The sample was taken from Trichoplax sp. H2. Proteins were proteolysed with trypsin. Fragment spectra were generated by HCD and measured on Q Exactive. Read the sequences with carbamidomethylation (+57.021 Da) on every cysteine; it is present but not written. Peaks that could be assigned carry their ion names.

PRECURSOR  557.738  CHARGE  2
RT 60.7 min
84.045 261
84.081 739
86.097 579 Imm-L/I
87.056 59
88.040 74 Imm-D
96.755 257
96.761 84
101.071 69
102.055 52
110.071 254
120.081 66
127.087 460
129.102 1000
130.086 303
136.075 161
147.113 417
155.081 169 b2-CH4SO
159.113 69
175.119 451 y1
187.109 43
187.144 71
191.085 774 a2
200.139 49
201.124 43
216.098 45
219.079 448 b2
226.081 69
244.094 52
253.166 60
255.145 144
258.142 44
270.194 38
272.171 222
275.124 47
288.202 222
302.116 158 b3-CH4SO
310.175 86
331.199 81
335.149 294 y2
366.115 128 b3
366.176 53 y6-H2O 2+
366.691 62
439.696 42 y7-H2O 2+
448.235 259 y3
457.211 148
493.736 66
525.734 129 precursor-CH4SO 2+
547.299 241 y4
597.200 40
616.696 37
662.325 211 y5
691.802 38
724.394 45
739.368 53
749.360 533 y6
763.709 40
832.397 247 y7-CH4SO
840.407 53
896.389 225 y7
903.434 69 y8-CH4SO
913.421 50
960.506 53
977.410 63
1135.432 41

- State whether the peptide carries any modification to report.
  Yes - oxidation on M1 and oxidation on M3.

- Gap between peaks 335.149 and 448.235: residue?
  The distance between the peaks is 113.086, which fits the residue mass of leucine or isoleucine (L/I), 113.084.

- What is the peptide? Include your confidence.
  M(+15.99)AM(+15.99)SDVLCR (99%)

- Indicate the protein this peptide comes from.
  Cytosol aminopeptidase domain-containing protein (TRIADDRAFT_28416, B3S3I1, Trichoplax adhaerens), residues 280 to 288.

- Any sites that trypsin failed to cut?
  There are none.

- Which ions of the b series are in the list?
  b2 and b3.

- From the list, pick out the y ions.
  y1, y2, y3, y4, y5, y6 and y7.